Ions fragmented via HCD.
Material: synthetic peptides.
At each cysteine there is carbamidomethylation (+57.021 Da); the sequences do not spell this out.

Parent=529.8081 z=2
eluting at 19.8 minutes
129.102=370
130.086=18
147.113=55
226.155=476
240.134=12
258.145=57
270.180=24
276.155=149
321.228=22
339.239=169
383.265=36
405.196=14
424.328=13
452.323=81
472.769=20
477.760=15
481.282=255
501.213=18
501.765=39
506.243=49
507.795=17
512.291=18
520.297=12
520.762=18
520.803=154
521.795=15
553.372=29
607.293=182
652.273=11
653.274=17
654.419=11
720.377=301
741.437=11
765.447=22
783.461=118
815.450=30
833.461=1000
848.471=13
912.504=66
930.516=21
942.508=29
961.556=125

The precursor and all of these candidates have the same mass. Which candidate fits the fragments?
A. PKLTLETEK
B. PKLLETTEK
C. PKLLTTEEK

Selected: C, PKLLTTEEK. The number of matched b and y ions is 12 for A, 12 for B and 16 for C.

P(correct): 0.99
Peak labels: 129.102 is y1-H2O; 130.086 is y1-NH3; 147.113 is y1; 226.155 is b2; 258.145 is y2-H2O; 276.155 is y2; 321.228 is b3-H2O; 339.239 is b3; 405.196 is y3; 424.328 is a4; 452.323 is b4; 472.769 is y8-NH3^2+; 481.282 is y8^2+; 506.243 is y4; 520.803 is p-H2O^2+; 553.372 is b5; 607.293 is y5; 654.419 is b6; 720.377 is y6; 765.447 is b7-H2O; 783.461 is b7; 815.450 is y7-H2O; 833.461 is y7; 912.504 is b8; 961.556 is y8